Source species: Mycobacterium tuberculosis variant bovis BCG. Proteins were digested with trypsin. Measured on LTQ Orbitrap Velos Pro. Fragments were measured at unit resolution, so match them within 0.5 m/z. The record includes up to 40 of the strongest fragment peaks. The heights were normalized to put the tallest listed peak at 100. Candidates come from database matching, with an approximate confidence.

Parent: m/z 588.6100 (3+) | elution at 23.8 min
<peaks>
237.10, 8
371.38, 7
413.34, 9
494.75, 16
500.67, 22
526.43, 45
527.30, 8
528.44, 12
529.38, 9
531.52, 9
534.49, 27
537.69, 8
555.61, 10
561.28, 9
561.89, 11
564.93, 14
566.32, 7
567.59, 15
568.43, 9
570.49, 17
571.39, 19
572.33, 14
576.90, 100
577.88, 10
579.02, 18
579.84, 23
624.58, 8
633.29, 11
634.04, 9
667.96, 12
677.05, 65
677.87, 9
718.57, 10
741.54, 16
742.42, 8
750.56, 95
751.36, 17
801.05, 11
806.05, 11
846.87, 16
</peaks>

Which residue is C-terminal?
R, arginine.

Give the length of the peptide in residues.
Length: 15 residues.

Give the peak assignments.
y3 (413.34) | y9^2 (526.43) | y10^2 (576.90) | y11^2 (633.29) | y12^2 (677.05) | y13^2 (750.56) | y14^2 (801.05) | y11-H2O^2 (624.58) | a2 (237.10) | b10^2 or y14^3 (534.49)

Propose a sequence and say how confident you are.
YTM[Oxidation]SLTPGAEFHTHR, confident

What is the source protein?
tRNA (adenine(58)-N(1))-methyltransferase TrmI (trmI, P9WFZ1), residues 23 to 37.

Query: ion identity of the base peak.
m/z 576.90 is labelled y10^2, which refers to the last 10 residues (TPGAEFHTHR), charge 2+.

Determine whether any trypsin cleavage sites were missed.
None present.